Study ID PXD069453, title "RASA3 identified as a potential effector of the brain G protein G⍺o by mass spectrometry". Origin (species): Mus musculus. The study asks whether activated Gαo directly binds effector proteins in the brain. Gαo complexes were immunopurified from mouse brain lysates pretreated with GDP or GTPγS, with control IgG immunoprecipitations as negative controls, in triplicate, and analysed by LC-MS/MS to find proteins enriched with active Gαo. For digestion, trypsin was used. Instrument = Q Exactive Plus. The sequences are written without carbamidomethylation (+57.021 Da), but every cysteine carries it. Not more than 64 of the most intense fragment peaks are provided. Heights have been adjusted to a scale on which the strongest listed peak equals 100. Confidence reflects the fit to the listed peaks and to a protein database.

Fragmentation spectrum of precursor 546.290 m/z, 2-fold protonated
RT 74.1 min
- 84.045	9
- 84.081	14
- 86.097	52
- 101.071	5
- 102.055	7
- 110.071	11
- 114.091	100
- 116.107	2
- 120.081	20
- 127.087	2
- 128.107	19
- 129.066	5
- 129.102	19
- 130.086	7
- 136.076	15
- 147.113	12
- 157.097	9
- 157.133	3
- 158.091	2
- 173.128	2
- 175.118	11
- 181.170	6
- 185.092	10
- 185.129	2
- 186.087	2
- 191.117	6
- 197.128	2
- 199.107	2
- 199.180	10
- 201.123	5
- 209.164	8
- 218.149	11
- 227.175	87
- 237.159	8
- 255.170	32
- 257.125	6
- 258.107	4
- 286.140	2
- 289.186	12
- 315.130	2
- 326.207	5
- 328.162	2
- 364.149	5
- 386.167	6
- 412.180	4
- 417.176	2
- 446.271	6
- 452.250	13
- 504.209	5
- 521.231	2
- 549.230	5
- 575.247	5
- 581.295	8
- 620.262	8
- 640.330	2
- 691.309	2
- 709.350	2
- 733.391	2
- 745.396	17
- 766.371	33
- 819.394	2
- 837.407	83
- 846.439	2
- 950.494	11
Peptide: [Acetyl]-VLAGQEYAAK, 85%
Mods: acetylation on the N-terminus
Molecular formula: C49H78N12O16
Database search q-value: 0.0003
From protein: Calcium/calmodulin-dependent protein kinase type II subunit alpha (Camk2a, P11798)
Residues: 33-42
Organism: Mus musculus
Residues the ladder does not order: none
Peak labels: y1 = 147.113, y2 = 218.149, y3 = 289.186, y4 = 452.250, y5 = 581.295, y6 = 709.350, y7 = 766.371, y8 = 837.407, y9 = 950.494, b2 = 255.170, b3 = 326.207, b6 = 640.330, y1-H2O = 129.102, y1-NH3 = 130.086, y2-NH3 = 201.123, y8-H2O = 819.394, b2-H2O = 237.159, a1 = 114.091, a2 = 227.175, AG internal = 129.066, LA-CO internal = 157.133, GQ-CO internal = 158.091, LA internal = 185.129, GQ internal = 186.087, AGQ internal = 257.125, QE internal = 258.107, GQE internal = 315.130, EYA internal = 364.149, AGQE internal = 386.167, imm(E-H2O) = 84.045, imm(K-NH3) = 84.081, imm(L/I) = 86.097, imm(Q) = 101.071, imm(E) = 102.055, imm(Y) = 136.076